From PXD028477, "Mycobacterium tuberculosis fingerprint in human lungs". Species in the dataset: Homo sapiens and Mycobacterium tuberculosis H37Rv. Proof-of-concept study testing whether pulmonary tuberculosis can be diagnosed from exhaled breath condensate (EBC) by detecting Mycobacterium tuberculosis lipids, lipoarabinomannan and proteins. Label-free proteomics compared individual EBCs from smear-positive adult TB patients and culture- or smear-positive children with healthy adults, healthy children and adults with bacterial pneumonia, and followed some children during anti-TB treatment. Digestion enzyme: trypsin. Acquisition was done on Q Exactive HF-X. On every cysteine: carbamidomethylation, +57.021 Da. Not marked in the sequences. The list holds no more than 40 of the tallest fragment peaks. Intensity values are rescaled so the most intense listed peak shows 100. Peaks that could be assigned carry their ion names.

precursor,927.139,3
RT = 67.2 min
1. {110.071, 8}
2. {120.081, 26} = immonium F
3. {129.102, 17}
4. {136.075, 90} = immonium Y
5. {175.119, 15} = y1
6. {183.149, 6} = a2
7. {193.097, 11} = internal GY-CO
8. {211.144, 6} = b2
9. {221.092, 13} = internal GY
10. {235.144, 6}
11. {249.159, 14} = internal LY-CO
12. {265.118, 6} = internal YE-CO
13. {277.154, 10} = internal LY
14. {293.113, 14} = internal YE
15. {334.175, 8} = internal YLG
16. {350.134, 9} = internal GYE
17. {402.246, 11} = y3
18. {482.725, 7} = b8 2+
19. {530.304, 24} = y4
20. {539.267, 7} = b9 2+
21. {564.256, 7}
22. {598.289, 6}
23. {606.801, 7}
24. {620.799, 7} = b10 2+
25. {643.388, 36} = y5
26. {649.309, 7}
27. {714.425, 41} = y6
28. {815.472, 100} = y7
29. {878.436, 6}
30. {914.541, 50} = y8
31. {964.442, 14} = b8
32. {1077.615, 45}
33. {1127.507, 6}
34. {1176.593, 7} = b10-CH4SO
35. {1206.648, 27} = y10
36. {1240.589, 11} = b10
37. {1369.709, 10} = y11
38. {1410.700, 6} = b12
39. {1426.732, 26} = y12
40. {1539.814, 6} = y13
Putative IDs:
1) IPSKM[+15.9949]DFELYLGYEYVTALQNLR: 0.99
Bond coverage: 14 of 22; From protein: Serotransferrin (TF, Q29443); Position in protein: 328-350; Precursor neutral mass: 2778.395 Da